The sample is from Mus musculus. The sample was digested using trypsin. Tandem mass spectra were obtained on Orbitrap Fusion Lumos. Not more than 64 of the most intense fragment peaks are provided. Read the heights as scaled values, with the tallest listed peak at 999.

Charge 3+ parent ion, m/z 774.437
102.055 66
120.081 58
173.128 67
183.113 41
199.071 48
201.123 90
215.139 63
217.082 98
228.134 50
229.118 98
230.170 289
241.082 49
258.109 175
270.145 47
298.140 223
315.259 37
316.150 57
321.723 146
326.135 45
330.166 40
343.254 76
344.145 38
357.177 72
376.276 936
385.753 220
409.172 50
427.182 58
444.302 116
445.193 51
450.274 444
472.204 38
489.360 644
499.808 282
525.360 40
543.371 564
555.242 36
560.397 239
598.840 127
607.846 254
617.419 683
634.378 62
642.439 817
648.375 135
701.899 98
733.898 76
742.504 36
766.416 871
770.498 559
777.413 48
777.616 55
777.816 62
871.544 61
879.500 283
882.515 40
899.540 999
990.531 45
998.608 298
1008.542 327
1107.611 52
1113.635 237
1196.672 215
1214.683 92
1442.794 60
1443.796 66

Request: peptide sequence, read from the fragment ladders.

The 3+ precursor ion, m/z 774.437, has neutral mass 2320.289 Da.

The y ladder begins at 19.018 (water plus a proton) and is read from the C-terminus:
y1 376.276: +357.258 = K(+229.16)
y2 489.360: +113.084 = L/I
y3 560.397: +71.037 = A
y4 617.419: +57.022 = G
y5 766.416: +148.997 = C(+45.99)
y6 879.500: +113.084 = L/I
y7 1008.542: +129.042 = E
y8 1107.611: +99.069 = V
Last y -> MH+ (whole peptide): 1213.69 = a gap, not read here

For the b series, read from the N-terminus and start from a proton (1.007):
b1 343.254: +342.247 = L/I with the terminal +229.16
b2 444.302: +101.048 = T
b3 543.371: +99.069 = V
b4 642.439: +99.068 = V
b5 770.498: +128.059 = Q
b6 899.540: +129.042 = E
b7 998.608: +99.068 = V
b8 1113.635: +115.027 = D
b9 1214.683: +101.048 = T
b11 1442.794: +228.111 = a mass that would fit D + L/I, or E + V, or M + P

The match is the peptide [+229.1629]-ITVVQEVDTVEIC[+45.9877]GALK[+229.1629]. Its calculated mass is 2320.279 Da. The masses do not tell L from I, so that choice is not read from the ladders.

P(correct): 99%
Explained peaks: 899.540 [b6]; 376.276 [y1]; 766.416 [y5]; 642.439 [b4]; 617.419 [y4]; 489.360 [y2]; 543.371 [b3]; 770.498 [b5]; 1008.542 [y7]; 998.608 [b7]; 230.170 [whole tag]; 879.500 [y6]; 560.397 [y3]; 1113.635 [b8]; 298.140 [internal VDT-18]; 1196.672 [b9-18]; 258.109 [internal QE]; 444.302 [b2]; 229.118 [internal EV]; 217.082 [internal DT]; 1214.683 [b9]; 201.123 [internal TV]; 343.254 [b1]; 357.177 [internal VQE]; 173.128 [internal TV-28]; 102.055 [imm E]; 1443.796 [b11 iso1]; 871.544 [a6]; 1442.794 [b11]; 316.150 [internal VDT]; 1107.611 [y8]; 445.193 [internal EVDT]; 228.134 [internal VQ]; 199.071 [internal DT-18]; 326.135 [internal EVD-18]; 990.531 [y7-18]; 183.113 [internal TV-18]; 525.360 [b3-18]; 882.515 [b6-17]; 330.166 [internal TVE]; 472.204 [internal QEVD]; 344.145 [internal EVD]; 315.259 [a1]; 742.504 [a5]